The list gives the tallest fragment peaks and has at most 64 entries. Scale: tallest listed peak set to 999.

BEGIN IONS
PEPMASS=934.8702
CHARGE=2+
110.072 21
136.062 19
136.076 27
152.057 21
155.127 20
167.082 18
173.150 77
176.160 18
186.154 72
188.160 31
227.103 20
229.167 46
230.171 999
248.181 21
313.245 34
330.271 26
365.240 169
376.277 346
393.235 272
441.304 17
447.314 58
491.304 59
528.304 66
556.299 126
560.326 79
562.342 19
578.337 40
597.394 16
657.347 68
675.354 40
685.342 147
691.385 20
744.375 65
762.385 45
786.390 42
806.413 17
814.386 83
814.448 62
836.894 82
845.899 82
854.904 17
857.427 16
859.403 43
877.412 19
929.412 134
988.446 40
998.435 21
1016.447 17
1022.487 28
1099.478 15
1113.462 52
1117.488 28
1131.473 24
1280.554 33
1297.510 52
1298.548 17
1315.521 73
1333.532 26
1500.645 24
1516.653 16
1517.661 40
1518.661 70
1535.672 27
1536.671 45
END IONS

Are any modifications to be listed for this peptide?
Yes, the peptide is modified: a TMT 6/10/11-plex tag on the N-terminus, phosphorylation on S6, phosphorylation on S8 and a TMT 6/10/11-plex tag on K10.

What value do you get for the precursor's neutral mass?
1867.726 Da, which is the difference m/z − 1.00728 multiplied by 2.

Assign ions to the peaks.
| m/z | ion |
|---|---|
| 136.076 | imm. Y |
| 230.171 | cleaved tag |
| 365.240 | a1 |
| 376.277 | y1 |
| 393.235 | b1 |
| 491.304 | y2 |
| 528.304 | a2 |
| 556.299 | b2 |
| 560.326 | y3-H3PO4 |
| 657.347 | a3 |
| 675.354 | y4-H3PO4 |
| 685.342 | b3 |
| 786.390 | a4 |
| 814.386 | b4 |
| 929.412 | b5 |
| 998.435 | b6-H3PO4 |
| 1113.462 | b7-H3PO4 |

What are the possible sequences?
[+229.1629]-YYEEDS[+79.9663]DS[+79.9663]DK[+229.1629]
Confidence: very high

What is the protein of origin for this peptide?
E3 ubiquitin-protein ligase Praja-1 (Pja1, O55176), residues 312 to 321.

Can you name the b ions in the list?
b1, b2, b3, b4 and b5.

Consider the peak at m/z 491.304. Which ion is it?
Ion y2 is the peak at m/z 491.304: the last 2 residues (DK), charge 1+.

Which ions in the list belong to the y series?
y1 and y2.